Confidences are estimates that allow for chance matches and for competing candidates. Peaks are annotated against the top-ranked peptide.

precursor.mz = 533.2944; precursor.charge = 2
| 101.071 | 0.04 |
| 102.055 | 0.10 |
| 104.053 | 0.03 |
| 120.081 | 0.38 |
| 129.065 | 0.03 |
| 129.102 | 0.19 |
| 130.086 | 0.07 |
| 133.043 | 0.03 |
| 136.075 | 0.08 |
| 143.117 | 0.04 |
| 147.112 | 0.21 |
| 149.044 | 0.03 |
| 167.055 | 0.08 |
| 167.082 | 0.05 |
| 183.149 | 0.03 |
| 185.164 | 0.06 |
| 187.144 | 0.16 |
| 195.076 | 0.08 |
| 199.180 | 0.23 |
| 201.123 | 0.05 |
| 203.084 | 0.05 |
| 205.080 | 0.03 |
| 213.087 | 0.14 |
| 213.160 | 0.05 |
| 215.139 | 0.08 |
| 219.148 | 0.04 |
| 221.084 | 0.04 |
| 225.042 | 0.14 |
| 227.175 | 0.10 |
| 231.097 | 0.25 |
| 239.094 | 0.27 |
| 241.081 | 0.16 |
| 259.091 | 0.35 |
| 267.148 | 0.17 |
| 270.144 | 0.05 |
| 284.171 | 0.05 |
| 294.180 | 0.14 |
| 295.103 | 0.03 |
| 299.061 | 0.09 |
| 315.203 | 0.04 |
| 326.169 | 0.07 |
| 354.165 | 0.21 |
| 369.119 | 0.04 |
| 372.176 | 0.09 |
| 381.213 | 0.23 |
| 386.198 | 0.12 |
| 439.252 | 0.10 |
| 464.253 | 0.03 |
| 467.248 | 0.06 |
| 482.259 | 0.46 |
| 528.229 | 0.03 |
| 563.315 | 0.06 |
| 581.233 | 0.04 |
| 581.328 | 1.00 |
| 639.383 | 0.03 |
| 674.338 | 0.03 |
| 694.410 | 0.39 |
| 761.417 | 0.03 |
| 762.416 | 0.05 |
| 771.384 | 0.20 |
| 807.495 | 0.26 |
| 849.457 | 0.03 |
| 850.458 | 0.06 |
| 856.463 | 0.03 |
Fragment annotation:
102.055  a1
120.081  F immonium
129.102  y1-H2O
130.086  y1-NH3
147.112  y1
185.164  IV-CO internal
199.180  LI-CO internal
201.123  VT internal
213.160  IV internal
227.175  LI internal
231.097  a2
241.081  b2-H2O
259.091  b2
294.180  y2
354.165  b3-H2O
372.176  b3
381.213  y3
464.253  y4-H2O
467.248  b4-H2O
482.259  y4
563.315  y5-H2O
581.328  y5
694.410  y6
807.495  y7
Top candidate: EELIVTSFK
Probability correct: 0.99
Other contenders: none
Mods: none
Formula: C49H80N10O16
Calculated mass: 1064.5754 Da
Error: -1.1 ppm
Matched intensity: 65%
Backbone bonds with an ion: 7 of 8
Observed mass: 1064.574 Da

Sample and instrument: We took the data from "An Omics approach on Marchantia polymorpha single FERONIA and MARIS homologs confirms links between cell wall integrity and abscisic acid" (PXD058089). Source species: Marchantia polymorpha. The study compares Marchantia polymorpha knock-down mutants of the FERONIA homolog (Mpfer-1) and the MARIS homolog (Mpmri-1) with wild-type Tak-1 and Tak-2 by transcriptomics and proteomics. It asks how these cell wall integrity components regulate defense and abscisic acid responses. Sample conditions: run type: fraction series; material: thallus with rhizoids; pooled conditions: Tak-1, Tak-2, Mpfer-1, Mpmri-1; extract: strong cation exchange fractionation; fraction: SCX fraction 5. Enzyme: trypsin. For these measurements the instrument was Q Exactive Plus and fragmentation was done by HCD.